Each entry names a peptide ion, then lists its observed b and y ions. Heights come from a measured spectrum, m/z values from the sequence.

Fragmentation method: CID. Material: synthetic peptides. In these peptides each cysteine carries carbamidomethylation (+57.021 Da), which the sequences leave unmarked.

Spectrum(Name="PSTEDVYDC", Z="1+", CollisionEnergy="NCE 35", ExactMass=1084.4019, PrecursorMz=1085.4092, mz_values=np.array([415.182, 457.139, 530.209, 556.207, 629.278, 671.234, 792.341, 800.277, 901.324, 907.368, 988.356]), intensity_values=np.array([13, 4, 27, 2, 28, 3, 23, 2, 10, 100, 5]), annotation=["b4", "y3", "b5", "y4", "b6", "y5", "b7", "y6", "y7", "b8", "y8"])

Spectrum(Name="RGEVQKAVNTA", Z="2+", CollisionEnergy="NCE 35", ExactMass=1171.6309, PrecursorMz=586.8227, mz_values=np.array([191.103, 214.130, 302.177, 305.146, 343.172, 349.701, 385.219, 404.214, 415.740, 434.754, 442.241, 475.251, 480.261, 491.775, 508.772, 542.299, 570.299, 603.346, 698.394, 731.405, 769.432, 830.473, 868.500, 982.543, 1016.537]), intensity_values=np.array([4, 4, 2, 9, 11, 2, 15, 5, 4, 24, 25, 9, 4, 24, 9, 100, 71, 7, 40, 4, 42, 7, 76, 5, 4]), annotation=["y2", "b2", "y6²⁺", "y3", "b3", "b6²⁺", "b7²⁺", "y4", "y8²⁺", "b8²⁺", "b4", "y5", "y9²⁺", "b9²⁺", "y10²⁺", "b10²⁺", "b5", "y6", "b6", "y7", "b7", "y8", "b8", "b9", "y10"])

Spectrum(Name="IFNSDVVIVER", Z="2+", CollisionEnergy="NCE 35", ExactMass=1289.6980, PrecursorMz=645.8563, mz_values=np.array([261.160, 304.162, 357.729, 375.203, 403.230, 415.243, 458.759, 462.235, 515.780, 516.314, 577.262, 589.314, 615.382, 676.330, 714.451, 775.398, 829.478, 888.483, 916.510, 987.551, 1116.594]), intensity_values=np.array([2, 25, 8, 3, 49, 2, 3, 3, 11, 54, 18, 8, 100, 26, 26, 22, 2, 24, 10, 19, 4]), annotation=["b2", "y2", "y6²⁺", "b3", "y3", "y7²⁺", "y8²⁺", "b4", "y9²⁺", "y4", "b5", "y10²⁺", "y5", "b6", "y6", "b7", "y7", "b8", "y8", "b9", "b10"])

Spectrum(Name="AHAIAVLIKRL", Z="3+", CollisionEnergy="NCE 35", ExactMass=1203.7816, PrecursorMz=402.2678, mz_values=np.array([209.103, 265.195, 280.140, 288.203, 321.737, 338.711, 371.271, 393.224, 406.789, 416.298, 463.331, 464.262, 498.850, 529.382, 563.330, 567.380, 642.466, 676.414, 812.572]), intensity_values=np.array([18, 4, 6, 2, 6, 4, 3, 8, 4, 9, 13, 5, 100, 12, 9, 3, 6, 4, 1]), annotation=["b2", "y4²⁺", "b3", "y2", "y5²⁺", "b7²⁺", "y6²⁺", "b4", "y7²⁺", "y3", "y8²⁺", "b5", "y9²⁺", "y4", "b6", "y10²⁺", "y5", "b7", "y7"])

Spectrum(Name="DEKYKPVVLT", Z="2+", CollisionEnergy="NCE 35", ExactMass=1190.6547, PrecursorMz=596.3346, mz_values=np.array([233.150, 245.077, 332.218, 373.172, 381.195, 410.252, 430.729, 474.300, 480.263, 528.339, 536.235, 538.821, 656.434, 664.330, 761.383, 819.497, 860.451, 947.592, 959.520, 1072.604]), intensity_values=np.array([17, 11, 2, 8, 3, 2, 2, 46, 17, 36, 100, 52, 21, 15, 3, 44, 18, 7, 51, 6]), annotation=["y2", "b2", "y3", "b3", "b6²⁺", "y7²⁺", "b7²⁺", "y8²⁺", "b8²⁺", "y5", "b4", "y9²⁺", "y6", "b5", "b6", "y7", "b7", "y8", "b8", "b9"])

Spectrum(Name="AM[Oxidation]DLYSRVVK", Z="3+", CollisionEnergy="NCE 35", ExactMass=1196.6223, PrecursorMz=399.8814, mz_values=np.array([219.080, 294.695, 334.107, 376.227, 432.769, 447.191, 476.731, 490.282, 563.800]), intensity_values=np.array([4, 2, 3, 10, 11, 1, 2, 100, 25]), annotation=["b2", "y5²⁺", "b3", "y6²⁺", "y7²⁺", "b4", "b8²⁺", "y8²⁺", "y9²⁺"])

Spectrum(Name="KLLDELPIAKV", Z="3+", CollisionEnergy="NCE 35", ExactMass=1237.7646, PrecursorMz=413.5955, mz_values=np.array([264.181, 300.174, 317.218, 320.723, 355.270, 356.716, 405.242, 430.302, 461.784, 527.355, 561.350, 599.340, 712.424]), intensity_values=np.array([100, 1, 4, 2, 2, 21, 4, 5, 1, 51, 3, 31, 35]), annotation=["y5²⁺", "b5²⁺", "y3", "y6²⁺", "b3", "b6²⁺", "b7²⁺", "y4", "b8²⁺", "y5", "b10²⁺", "b5", "b6"])

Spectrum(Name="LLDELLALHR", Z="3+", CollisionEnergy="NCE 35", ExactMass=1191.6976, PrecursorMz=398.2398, mz_values=np.array([227.175, 248.653, 312.178, 361.737, 425.262, 426.259, 471.245, 483.772, 496.299, 540.314, 584.329, 609.383]), intensity_values=np.array([7, 1, 2, 2, 2, 2, 1, 100, 4, 15, 1, 2]), annotation=["b2", "y4²⁺", "y2", "y6²⁺", "y3", "y7²⁺", "b4", "y8²⁺", "y4", "y9²⁺", "b5", "y5"])

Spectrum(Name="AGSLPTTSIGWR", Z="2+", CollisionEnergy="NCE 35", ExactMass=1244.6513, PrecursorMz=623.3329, mz_values=np.array([216.098, 329.182, 361.198, 418.220, 459.246, 515.788, 527.282, 531.304, 559.304, 587.814, 618.336, 719.383, 820.431, 828.446, 917.484, 1071.547]), intensity_values=np.array([3, 7, 2, 8, 23, 7, 1, 7, 2, 3, 3, 4, 4, 2, 100, 1]), annotation=["b3", "b4", "y2", "y3", "y8²⁺", "y9²⁺", "b6", "y4", "y10²⁺", "y11²⁺", "y5", "y6", "y7", "b9", "y8", "b11"])

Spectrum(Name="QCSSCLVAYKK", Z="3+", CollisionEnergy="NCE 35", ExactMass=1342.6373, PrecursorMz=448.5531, mz_values=np.array([255.158, 304.692, 361.234, 438.271, 441.249, 484.765, 509.308, 528.281, 599.273, 608.377, 623.191, 736.275]), intensity_values=np.array([4, 7, 4, 7, 6, 28, 20, 100, 4, 19, 4, 4]), annotation=["y4²⁺", "y5²⁺", "y6²⁺", "y3", "y7²⁺", "y8²⁺", "y4", "y9²⁺", "b10²⁺", "y5", "b5", "b6"])